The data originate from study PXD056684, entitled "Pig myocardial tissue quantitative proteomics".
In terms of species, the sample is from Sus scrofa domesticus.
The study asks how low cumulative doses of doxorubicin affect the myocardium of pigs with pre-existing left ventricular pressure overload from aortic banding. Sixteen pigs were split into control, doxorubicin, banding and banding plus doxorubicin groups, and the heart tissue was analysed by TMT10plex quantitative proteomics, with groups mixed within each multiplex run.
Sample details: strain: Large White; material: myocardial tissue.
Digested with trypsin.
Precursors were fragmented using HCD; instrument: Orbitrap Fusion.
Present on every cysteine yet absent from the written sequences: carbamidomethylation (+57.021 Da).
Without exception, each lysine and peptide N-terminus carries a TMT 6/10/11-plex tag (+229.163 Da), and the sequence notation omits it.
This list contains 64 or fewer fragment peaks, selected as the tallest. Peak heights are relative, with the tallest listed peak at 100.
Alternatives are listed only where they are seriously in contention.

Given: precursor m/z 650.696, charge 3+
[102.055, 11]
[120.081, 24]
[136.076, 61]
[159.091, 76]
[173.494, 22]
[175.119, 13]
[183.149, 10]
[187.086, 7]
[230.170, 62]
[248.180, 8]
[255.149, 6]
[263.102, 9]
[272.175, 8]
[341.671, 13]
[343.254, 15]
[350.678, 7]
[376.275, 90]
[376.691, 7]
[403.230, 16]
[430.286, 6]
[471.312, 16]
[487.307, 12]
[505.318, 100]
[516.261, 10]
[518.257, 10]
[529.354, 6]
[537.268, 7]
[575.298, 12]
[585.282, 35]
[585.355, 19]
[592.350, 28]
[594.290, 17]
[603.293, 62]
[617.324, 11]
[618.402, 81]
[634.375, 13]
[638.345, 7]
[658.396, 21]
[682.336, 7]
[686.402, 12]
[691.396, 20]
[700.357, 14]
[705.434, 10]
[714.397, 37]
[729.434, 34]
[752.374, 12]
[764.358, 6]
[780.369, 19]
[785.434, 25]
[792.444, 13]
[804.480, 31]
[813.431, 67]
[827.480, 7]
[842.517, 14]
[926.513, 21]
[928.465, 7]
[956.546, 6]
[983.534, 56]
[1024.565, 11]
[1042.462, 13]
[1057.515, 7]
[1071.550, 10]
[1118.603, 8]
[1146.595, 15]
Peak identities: y1 = 376.275, y2 = 505.318, y3 = 618.402, y4 = 804.480, y6 = 1024.565, b3 = 516.261, b4 = 603.293, b6 = 813.431, b7 = 926.513, b8 = 983.534, b9 = 1146.595, y2-H2O = 487.307, b4-H2O = 585.282, b5-H2O = 682.336, a4 = 575.298, a6 = 785.434, a9 = 1118.603, E immonium = 102.055, Y immonium = 136.076, W immonium = 159.091, whole tag = 230.170
Candidate sequences:
1. DNGSPILGYWLEK (prob. 99%)
Matched intensity: 60%; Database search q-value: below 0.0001; Precursor neutral mass: 1949.066 Da; Order taken from the database: D1-G3, P5-I6